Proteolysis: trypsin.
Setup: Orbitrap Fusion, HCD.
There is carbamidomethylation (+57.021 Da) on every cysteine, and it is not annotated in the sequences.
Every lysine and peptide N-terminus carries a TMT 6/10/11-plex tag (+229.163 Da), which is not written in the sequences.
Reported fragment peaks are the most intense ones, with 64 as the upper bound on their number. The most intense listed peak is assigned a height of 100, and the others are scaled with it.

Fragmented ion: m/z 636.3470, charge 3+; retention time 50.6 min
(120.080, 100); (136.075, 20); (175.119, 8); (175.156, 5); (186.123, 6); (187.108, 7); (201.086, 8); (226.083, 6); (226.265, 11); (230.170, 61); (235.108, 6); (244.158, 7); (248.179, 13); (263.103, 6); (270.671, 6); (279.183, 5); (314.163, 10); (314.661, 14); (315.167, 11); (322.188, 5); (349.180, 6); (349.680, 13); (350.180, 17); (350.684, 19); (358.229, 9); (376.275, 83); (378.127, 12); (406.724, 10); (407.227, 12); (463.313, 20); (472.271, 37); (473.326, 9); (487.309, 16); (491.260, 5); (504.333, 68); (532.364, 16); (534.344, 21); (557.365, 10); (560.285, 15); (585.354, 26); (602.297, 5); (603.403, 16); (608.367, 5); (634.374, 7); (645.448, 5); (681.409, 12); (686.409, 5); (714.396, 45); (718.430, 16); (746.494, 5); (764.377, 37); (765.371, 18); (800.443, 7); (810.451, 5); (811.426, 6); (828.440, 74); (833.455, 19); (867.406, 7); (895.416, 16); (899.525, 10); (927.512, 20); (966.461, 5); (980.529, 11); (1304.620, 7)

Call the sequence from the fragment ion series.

The 3+ precursor ion, m/z 636.3470, has neutral mass 1906.019 Da.

y-ion series, C-terminus onward, starting at 19.018 (water plus a proton):
y1 376.275: +357.257 = K(+229.16)
y2 504.333: +128.058 = Q
y3 603.403: +99.070 = V
y4 718.430: +115.027 = D
y5 833.455: +115.025 = D
y6 980.529: +147.074 = F
Final y -> MH+: 926.50 = a gap, left open

b-ion series, N-terminus onward, starting at 1.007 (a proton):
b1 358.229: +357.222 = Q with the terminal +229.16
b2 472.271: +114.042 = N
b3 585.354: +113.083 = L/I
b4 714.396: +129.042 = E
b5 828.440: +114.044 = N
b6 927.512: +99.072 = V
b 1304.620: +377.108 = a gap, left open
From the final b ion to the full peptide (MH+, water subtracted): 584.40 = a gap, left open

The peptide matched here is QNLENVFDDVQK; its mass is calculated as 1906.020 Da. Note that the steps do not separate L from I.

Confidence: almost certain
Fragment annotation: 120.080 = imm. F, 230.170 = tag ion, 235.108 = internal FD-CO, 244.158 = y2-NH3++, 263.103 = internal FD, 358.229 = b1, 376.275 = y1, 378.127 = internal FDD, 472.271 = b2, 487.309 = y2-NH3, 504.333 = y2, 557.365 = a3, 585.354 = b3, 603.403 = y3, 714.396 = b4, 718.430 = y4, 800.443 = a5, 828.440 = b5, 833.455 = y5, 927.512 = b6, 980.529 = y6, 1304.620 = b9